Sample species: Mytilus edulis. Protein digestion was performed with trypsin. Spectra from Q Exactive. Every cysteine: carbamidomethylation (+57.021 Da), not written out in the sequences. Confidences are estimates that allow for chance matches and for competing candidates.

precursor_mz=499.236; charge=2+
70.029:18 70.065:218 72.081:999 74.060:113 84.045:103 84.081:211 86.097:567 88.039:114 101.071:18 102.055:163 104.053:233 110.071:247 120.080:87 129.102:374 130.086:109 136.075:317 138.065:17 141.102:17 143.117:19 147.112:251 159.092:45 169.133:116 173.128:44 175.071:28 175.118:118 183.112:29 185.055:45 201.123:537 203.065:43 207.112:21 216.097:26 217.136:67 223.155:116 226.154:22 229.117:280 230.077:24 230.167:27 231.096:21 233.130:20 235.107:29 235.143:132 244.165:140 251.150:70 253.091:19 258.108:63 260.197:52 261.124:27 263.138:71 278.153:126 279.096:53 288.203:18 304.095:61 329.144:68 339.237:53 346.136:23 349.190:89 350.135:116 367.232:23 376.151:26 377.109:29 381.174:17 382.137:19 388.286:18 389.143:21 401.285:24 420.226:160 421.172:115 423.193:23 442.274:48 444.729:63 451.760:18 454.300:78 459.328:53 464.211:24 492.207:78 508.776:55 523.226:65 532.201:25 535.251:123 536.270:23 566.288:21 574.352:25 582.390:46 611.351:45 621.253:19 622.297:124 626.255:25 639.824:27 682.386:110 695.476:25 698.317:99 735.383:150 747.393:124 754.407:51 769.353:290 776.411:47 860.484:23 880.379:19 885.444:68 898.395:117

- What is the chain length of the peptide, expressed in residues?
  A total of 9 residues.

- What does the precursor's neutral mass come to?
  The calculation (m/z − 1.00728) × 2 returns 996.457 Da.

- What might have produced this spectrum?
  VEAYDAAMK
Confidence: almost certain, 99%

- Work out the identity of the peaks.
  72.081 Imm-V | 84.045 Imm-E-18 | 84.081 Imm-K-17 | 88.039 Imm-D | 102.055 Imm-E | 104.053 Imm-M | 129.102 y1-18 | 130.086 y1-17 | 136.075 Imm-Y | 147.112 y1 | 201.123 a2 | 229.117 b2 | 258.108 int(DAA) | 261.124 y2-17 | 278.153 y2 | 349.190 y3 | 350.135 int(AYD) | 420.226 y4 | 421.172 int(AYDA) | 535.251 y5 | 698.317 y6 | 769.353 y7 | 880.379 y8-18 | 898.395 y8

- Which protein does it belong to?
  peptidylprolyl isomerase (MEDL_14787, A0A8S3QSY8), residues 430 to 438.

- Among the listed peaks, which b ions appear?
  b2.

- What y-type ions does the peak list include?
  y1, y2, y3, y4, y5, y6, y7 and y8.

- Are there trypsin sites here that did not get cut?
  No, none.